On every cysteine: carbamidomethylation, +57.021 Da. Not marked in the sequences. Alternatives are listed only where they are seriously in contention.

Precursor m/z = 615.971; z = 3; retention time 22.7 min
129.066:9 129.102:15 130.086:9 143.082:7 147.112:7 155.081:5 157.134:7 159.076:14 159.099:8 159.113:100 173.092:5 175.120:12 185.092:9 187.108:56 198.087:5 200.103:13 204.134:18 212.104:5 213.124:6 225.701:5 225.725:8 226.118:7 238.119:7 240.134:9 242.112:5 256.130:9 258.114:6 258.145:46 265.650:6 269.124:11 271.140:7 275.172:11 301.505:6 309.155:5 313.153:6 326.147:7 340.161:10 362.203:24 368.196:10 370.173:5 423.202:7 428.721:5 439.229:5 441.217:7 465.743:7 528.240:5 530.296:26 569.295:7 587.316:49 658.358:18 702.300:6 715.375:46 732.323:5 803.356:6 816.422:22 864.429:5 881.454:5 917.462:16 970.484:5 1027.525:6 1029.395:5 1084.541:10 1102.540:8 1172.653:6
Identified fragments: 147.112: y1, 204.134: y2, 275.172: y3, 362.203: y4, 530.296: y6, 265.650: y6^2+, 587.316: y7, 658.358: y8, 715.375: y9, 816.422: y10, 917.462: y11, 1102.540: y14, 187.108: b2, 258.145: b3, 129.102: y1-18, 130.086: y1-17, 173.092: y4-17^2+, 970.484: y12-18, 1027.525: y13-18, 1084.541: y14-18, 240.134: b3-18, 368.196: b5-18, 439.229: b6-18, 159.113: a2, 129.066: int AG, 143.082: int AA, 155.081: int GP, 159.076: int SA, 200.103: int AAG, 226.118: int AGP, 238.119: int PAS-18, 256.130: int PAS, 271.140: int AAGA, 313.153: int GPAS
Rank 1: SVAAGAESAGGATTGAGPASAGK (confident)
Elemental formula: C74H124N24O31; Intensity explained: 76%; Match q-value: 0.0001; Residues whose order the peaks leave open: S1-V2, A4-A9, G10-A12, P18-A19

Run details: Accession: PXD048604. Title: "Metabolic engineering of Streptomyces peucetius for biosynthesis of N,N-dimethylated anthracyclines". Species sampled: Streptomyces peucetius subsp. caesius. Protein cleavage by trypsin. Spectra were acquired by HCD fragmentation; the instrument was Q Exactive HF.